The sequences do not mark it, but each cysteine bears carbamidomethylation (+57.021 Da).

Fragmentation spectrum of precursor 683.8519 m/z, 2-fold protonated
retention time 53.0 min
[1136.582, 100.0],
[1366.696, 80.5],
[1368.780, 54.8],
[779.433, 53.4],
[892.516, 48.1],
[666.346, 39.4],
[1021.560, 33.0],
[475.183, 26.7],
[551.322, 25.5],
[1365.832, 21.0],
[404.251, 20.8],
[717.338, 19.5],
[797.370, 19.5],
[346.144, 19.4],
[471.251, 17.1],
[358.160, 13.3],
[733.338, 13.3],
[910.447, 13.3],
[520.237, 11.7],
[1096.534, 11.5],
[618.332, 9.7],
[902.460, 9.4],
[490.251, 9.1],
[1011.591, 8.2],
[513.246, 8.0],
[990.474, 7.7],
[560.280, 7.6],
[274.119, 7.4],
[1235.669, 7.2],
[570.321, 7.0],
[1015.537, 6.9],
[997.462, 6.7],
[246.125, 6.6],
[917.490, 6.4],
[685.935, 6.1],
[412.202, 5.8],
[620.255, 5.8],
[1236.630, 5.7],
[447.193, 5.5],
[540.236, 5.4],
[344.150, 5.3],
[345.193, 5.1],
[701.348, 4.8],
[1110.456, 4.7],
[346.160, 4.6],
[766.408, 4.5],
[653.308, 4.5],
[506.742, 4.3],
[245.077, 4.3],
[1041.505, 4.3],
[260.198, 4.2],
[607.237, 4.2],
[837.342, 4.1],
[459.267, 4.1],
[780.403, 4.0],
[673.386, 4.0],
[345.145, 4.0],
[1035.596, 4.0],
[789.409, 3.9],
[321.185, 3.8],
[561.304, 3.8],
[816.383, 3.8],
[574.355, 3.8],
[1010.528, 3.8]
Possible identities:
1) MVDELLDFKEK (firm, 99%)
PTMs: none | Mass error: +3.1 ppm | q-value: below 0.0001
Peak assignments: y9 at 1136.58, parent at 1366.70, y6 at 779.43, y7 at 892.52, y5 at 666.35, y8 at 1021.56, b4 at 475.18, y4 at 551.32, y3 at 404.25, b3 at 346.14, int DEL at 358.16, y10^2+ at 618.33, y9-NH3^2+ at 560.28, a4 at 447.19, int DE at 245.08, b7 at 816.38

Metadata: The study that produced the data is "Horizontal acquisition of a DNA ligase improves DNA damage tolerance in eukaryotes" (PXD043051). The analysed material came from Adineta vaga. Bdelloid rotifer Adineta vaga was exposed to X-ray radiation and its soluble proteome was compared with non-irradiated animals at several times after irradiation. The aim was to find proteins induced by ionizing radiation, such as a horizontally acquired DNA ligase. Protease used: trypsin. Analysis was carried out on timsTOF Pro.